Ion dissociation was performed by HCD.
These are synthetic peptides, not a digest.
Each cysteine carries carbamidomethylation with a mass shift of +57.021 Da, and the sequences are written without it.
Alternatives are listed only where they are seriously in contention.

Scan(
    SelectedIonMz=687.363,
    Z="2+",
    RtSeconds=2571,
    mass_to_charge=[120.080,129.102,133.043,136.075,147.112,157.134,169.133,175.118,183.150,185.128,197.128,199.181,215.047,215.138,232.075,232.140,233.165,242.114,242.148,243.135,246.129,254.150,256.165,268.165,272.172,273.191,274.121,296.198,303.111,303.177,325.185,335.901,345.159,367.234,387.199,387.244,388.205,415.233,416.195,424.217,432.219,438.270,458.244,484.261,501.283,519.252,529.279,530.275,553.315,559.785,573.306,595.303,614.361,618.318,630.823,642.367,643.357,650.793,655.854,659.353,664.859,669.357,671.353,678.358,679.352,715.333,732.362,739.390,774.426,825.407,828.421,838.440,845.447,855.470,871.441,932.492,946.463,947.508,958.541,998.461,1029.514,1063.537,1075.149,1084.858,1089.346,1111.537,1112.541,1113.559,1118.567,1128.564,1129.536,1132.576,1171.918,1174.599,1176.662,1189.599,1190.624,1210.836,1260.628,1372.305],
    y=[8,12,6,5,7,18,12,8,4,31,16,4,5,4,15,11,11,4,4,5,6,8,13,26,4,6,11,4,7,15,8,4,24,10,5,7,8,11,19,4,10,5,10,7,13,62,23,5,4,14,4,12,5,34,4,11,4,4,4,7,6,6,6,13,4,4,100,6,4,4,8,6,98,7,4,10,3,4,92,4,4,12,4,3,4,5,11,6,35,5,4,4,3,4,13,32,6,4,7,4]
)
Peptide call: LAACLLNVSEAGR
ID confidence: 99%
Competing matches: none in contention
Mods: only the fixed ones
Molecular formula: C57H100N18O19S
Intensity explained: 58%
Explained peaks: 175.12 y1 | 232.14 y2 | 303.18 y3 | 432.22 y4 | 519.25 y5 | 618.32 y6 | 732.36 y7 | 845.45 y8 | 1118.57 y10 | 559.79 y10^2 | 1189.60 y11 | 595.30 y11^2 | 1260.63 y12 | 630.82 y12^2 | 185.13 b2 | 256.17 b3 | 416.20 b4 | 529.28 b5 | 642.37 b6 | 855.47 b8 | 715.33 y7-NH3 | 828.42 y8-NH3 | 838.44 b8-NH3 | 157.13 a2 | 501.28 a5 | 678.36 p-H2O^2 | 232.08 int AC | 246.13 int CL-CO | 274.12 int CL | 303.11 int AAC | 345.16 int ACL | 458.24 int ACLL | 133.04 C(cam) immonium